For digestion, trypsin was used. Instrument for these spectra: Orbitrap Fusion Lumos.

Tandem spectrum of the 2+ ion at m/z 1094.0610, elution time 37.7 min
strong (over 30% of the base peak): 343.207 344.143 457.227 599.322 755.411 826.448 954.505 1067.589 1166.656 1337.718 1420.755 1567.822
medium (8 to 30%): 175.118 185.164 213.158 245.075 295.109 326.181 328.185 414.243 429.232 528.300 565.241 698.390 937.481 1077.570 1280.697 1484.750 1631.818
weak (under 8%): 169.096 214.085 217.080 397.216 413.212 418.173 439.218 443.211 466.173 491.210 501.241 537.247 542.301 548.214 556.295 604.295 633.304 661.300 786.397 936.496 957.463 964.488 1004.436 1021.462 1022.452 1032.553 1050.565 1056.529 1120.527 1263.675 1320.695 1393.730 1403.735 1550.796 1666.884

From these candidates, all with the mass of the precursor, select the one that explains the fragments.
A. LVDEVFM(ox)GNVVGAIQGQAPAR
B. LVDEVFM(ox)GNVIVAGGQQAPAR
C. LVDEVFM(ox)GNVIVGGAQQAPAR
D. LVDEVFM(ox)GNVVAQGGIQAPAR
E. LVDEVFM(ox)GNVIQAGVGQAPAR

E fits best. b and y ions matched: 17 for A, 18 for B, 17 for C, 16 for D and 21 for E.

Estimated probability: 0.99
Interpreted peaks: 1067.589 y11; 954.505 y10; 1337.718 y14; 826.448 y9; 755.411 y8; 599.322 y6; 1567.822 y16-CH4SO; 343.207 y3; 344.143 internal-VDE; 1420.755 y15-CH4SO; 1166.656 y12; 457.227 b4; 245.075 internal-DE; 414.243 y4; 328.185 b3; 937.481 y10-NH3; 1280.697 y13; 185.164 a2; 1631.818 y16; 213.158 b2; 326.181 y3-NH3; 175.118 y1; 429.232 a4; 1484.750 y15; 698.390 y7; 528.300 a5; 295.109 internal-FM(ox); 556.295 b5; 1320.695 y14-NH3; 491.210 internal-DEVF; 1120.527 b10; 542.301 y5; 418.173 internal-M(ox)GNV; 443.211 internal-VDEV; 397.216 y4-NH3; 1666.884 y17-CH4SO; 1056.529 b10-CH4SO; 466.173 internal-FM(ox)GN; 957.463 b9-CH4SO; 439.218 b4-H2O; 786.397 b7-CH4SO; 1004.436 b9-NH3; 1021.462 b9; 1050.565 y11-NH3; 1263.675 y13-NH3; 217.080 internal-DE-CO; 169.096 internal-AP